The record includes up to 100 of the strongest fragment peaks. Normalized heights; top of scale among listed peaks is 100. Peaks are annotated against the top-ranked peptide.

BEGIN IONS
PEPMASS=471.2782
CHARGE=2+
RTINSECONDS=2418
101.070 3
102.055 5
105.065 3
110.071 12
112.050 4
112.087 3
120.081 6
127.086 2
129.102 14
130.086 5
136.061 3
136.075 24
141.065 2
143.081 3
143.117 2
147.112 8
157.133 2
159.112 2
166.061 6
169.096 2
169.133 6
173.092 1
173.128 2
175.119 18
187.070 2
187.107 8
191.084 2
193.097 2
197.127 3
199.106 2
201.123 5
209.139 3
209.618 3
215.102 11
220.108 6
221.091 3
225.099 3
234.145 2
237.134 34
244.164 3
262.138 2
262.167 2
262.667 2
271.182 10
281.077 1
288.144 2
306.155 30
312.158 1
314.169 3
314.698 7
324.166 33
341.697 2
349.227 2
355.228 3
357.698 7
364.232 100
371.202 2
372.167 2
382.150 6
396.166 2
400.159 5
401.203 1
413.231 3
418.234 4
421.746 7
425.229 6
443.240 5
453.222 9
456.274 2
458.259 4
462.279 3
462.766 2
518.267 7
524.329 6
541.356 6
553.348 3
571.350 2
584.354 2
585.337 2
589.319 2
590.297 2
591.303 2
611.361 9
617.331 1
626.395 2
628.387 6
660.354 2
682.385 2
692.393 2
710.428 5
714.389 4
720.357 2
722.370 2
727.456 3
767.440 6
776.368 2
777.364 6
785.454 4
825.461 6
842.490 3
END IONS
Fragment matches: R-NH3 immonium = 112.087; y1 = 175.119; a2 = 187.107; b2 = 215.102; y4-NH3(2+) = 262.667; y4(2+) = 271.182; b3 = 314.169; y5(2+) = 314.698; y6-H2O(2+) = 355.228; y6(2+) = 364.232; b4 = 401.203; y7-NH3(2+) = 413.231; y7(2+) = 421.746; precursor-NH3(2+) = 462.766; y4-NH3 = 524.329; y4 = 541.356; y5-NH3 = 611.361; y5 = 628.387; y6-NH3 = 710.428; y6 = 727.456; b7 = 767.440; y7-NH3 = 825.461; y7 = 842.490
Putative peptide: VDVSPLRR 95%
Modifications: none
Molecular formula: C40H72N14O12
Calculated monoisotopic mass: 940.5454 Da
Mass error: -3.8 ppm
Explained intensity: 38%
Backbone bonds with an ion: 5 of 7
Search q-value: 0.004
Protein: Small ribosomal subunit protein uS7 (Rps5, A0A061HTF9)
Location: 139-146
Precursor neutral mass: 940.542 Da

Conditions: Material from Cricetulus griseus was analysed. Proteins were proteolysed with trypsin. The instrument in this experiment was Orbitrap Eclipse; ions were fragmented by HCD.